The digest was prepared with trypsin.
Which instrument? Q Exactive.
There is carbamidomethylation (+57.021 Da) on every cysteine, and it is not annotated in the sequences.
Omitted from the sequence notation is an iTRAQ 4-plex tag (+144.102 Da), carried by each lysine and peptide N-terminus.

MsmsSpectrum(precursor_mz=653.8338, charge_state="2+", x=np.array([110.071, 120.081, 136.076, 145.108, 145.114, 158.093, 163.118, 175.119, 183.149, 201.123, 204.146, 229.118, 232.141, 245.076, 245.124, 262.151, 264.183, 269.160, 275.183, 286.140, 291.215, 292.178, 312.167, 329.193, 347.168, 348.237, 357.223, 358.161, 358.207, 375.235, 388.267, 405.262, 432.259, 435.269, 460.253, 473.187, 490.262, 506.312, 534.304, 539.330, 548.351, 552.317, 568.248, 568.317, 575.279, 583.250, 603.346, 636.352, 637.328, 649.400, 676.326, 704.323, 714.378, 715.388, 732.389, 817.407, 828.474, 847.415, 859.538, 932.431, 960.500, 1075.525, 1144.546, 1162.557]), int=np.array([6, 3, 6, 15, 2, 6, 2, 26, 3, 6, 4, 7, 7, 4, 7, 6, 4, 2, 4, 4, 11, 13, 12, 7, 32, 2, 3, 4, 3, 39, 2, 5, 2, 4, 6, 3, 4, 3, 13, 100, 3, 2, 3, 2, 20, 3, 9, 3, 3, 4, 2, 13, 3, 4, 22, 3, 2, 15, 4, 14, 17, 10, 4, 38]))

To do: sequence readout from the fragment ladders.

From precursor m/z 653.8338 and charge 2+, the neutral mass comes to 1305.653 Da.

Reading from the C-terminal end, the y series starts at water plus a proton (19.018):
y1 175.119: +156.101 = R
y2 262.151: +87.032 = S
y3 375.235: +113.084 = L/I
y4 490.262: +115.027 = D
y5 603.346: +113.084 = L/I
y6 732.389: +129.043 = E
y7 847.415: +115.026 = D
y8 960.500: +113.085 = L/I
y9 1075.525: +115.025 = D
Taking the last y ion from MH+ leaves 231.14 = S with the terminal +144.10

For the b series, read from the N-terminus and start from a proton (1.007):
b1 232.141: +231.134 = S with the terminal +144.10
b2 347.168: +115.027 = D
b3 460.253: +113.085 = L/I
b4 575.279: +115.026 = D
b5 704.323: +129.044 = E
b6 817.407: +113.084 = L/I
b7 932.431: +115.024 = D
Remainder from the last b ion to MH+ minus water: 356.22 = an unresolved gap

The peptide that matches is SDIDELDLSR, with a calculated mass of 1305.653 Da. Note that the steps do not separate L from I.

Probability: 0.99
Peak identities: 175.12 -> y1 | 262.15 -> y2 | 375.24 -> y3 | 490.26 -> y4 | 603.35 -> y5 | 732.39 -> y6 | 847.42 -> y7 | 960.50 -> y8 | 1075.53 -> y9 | 232.14 -> b1 | 347.17 -> b2 | 460.25 -> b3 | 575.28 -> b4 | 704.32 -> b5 | 817.41 -> b6 | 932.43 -> b7 | 158.09 -> y1-17 | 245.12 -> y2-17 | 357.22 -> y3-18 | 358.21 -> y3-17 | 714.38 -> y6-18 | 204.15 -> a1 | 432.26 -> a3 | 676.33 -> a5 | 201.12 -> LS internal | 229.12 -> DI internal | 245.08 -> DE internal | 358.16 -> IDE internal | 473.19 -> DIDE internal | 145.11 -> intact tag